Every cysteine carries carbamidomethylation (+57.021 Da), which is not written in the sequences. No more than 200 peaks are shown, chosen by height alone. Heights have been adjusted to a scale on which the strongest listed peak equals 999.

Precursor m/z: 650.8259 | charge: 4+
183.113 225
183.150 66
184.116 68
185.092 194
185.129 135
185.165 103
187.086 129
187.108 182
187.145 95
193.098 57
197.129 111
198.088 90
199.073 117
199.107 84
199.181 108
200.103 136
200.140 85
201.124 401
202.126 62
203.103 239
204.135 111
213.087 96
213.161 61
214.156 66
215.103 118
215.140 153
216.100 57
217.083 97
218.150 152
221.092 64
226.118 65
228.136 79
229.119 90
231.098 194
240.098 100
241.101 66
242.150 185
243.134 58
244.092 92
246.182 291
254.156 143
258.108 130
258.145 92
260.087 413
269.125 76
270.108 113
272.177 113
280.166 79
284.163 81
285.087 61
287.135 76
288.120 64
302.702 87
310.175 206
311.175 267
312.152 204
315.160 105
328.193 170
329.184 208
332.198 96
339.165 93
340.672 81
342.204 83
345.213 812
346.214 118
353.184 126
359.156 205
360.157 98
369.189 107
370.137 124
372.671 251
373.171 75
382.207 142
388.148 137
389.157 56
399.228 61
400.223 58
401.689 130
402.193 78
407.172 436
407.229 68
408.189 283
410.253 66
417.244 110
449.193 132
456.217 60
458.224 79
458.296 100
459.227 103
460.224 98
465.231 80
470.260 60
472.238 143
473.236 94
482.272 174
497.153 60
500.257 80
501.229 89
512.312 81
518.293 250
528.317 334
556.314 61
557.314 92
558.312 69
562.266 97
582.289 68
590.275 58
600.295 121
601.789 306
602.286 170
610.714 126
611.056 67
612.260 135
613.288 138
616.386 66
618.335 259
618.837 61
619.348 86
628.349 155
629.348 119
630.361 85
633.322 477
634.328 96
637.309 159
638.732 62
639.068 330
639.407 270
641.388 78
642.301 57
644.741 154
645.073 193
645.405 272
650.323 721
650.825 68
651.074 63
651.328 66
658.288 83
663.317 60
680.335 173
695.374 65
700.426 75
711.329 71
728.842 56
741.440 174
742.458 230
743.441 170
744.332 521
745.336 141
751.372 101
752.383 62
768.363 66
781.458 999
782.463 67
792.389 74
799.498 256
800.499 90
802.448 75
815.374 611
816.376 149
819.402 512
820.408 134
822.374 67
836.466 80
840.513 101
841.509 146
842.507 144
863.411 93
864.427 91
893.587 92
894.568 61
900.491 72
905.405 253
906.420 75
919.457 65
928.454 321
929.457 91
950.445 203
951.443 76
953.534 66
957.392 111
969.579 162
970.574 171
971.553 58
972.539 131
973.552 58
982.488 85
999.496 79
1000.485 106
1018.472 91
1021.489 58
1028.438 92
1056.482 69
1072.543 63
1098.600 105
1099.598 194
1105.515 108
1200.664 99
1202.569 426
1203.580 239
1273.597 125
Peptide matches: {"RPDIM(+15.99)DALAQSIAPSIYEHDDVK": "99%"}
Chemical formula: C112H178N30O39S | Monoisotopic mass: 2599.2588 Da | Mass error: +6.0 ppm | Matched intensity: 23% | Cleavages seen: 13 of 22 | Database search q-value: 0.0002 | From protein: DNA replication licensing factor mcm-4 (mcm-4, Q95XQ8) | Location: 414-436 | Taxon: Caenorhabditis elegans | Order not fixed by the main ion series: R1-D3, Q10-I12, S15-I16, Y17-E18, H19-D21, V22-K23
Fragment annotation: 246.182 y2, 613.288 y5, 905.405 y7, 1105.515 y9, 1202.569 y10, 601.789 y10++, 1273.597 y11, 637.309 y11++, 369.189 b3, 482.272 b4, 315.160 b5++, 744.332 b6, 372.671 b6++, 815.374 b7, 408.189 b7++, 928.454 b8, 999.496 b9, 500.257 b9++, 458.224 y4-H2O, 1000.485 y8-H2O, 501.229 y8-NH3++, 792.389 y14-H2O++, 680.335 b6-CH4SO, 751.372 b7-CH4SO, 456.217 b8-NH3++, 650.825 precursor++++, 269.125 internal-AQS-H2O, 287.135 internal-AQS, 329.184 internal-QSI, 373.171 b6++ M+1, 602.286 y10++ M+1, 651.074 precursor++++ M+1, 651.328 precursor++++ M+2, 745.336 b6 M+1, 816.376 b7 M+1, 929.457 b8 M+1, 1203.580 y10 M+1

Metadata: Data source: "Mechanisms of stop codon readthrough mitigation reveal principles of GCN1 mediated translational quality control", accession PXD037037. Species in the dataset: Caenorhabditis elegans and Homo sapiens. Protease for the digest: trypsin. Fragment spectra were generated by HCD and measured on Q Exactive HF.